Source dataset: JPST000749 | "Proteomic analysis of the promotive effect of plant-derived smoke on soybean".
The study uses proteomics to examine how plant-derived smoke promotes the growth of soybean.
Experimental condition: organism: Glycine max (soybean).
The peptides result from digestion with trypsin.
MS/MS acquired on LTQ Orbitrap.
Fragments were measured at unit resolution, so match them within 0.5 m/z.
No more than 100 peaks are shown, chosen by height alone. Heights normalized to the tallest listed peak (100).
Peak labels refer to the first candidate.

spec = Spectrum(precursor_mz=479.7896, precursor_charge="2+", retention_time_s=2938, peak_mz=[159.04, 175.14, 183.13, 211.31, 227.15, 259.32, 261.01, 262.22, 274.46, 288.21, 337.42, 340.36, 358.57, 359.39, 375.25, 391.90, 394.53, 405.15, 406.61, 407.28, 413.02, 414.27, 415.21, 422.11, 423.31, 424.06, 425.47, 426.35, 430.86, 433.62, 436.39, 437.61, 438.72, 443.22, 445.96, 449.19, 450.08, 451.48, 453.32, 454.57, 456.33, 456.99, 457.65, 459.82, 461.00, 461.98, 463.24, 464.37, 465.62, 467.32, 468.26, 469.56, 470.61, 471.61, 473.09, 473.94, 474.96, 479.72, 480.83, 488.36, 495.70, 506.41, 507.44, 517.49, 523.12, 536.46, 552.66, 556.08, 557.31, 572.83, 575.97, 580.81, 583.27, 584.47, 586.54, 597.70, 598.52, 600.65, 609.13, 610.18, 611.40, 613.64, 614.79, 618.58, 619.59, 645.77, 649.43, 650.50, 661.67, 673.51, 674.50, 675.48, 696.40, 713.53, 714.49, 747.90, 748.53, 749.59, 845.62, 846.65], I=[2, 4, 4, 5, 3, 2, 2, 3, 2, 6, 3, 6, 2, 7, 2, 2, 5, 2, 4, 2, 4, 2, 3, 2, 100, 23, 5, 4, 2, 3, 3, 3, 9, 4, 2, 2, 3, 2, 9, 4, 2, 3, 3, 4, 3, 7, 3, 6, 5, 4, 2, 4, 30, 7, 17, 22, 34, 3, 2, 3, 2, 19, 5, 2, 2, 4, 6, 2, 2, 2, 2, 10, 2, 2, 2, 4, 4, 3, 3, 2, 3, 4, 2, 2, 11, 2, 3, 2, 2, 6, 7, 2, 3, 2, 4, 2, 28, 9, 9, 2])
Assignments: 175.14 [y1]; 211.31 [b2]; 288.21 [y2]; 340.36 [b3]; 359.39 [y3]; 423.31 [y7 2+]; 453.32 [b4]; 470.61 [prec-H2O 2+]; 506.41 [y4]; 507.44 [y4 13C]; 619.59 [y5]; 748.53 [y6]; 749.59 [y6 13C]; 845.62 [y7]; 846.65 [y7 13C]
Hits:
* LPELFALR [99%]
Calculated monoisotopic mass: 957.5648 Da
Error: -0.1 ppm
Share of listed intensity explained: 41%
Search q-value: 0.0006
Measured neutral mass: 957.565 Da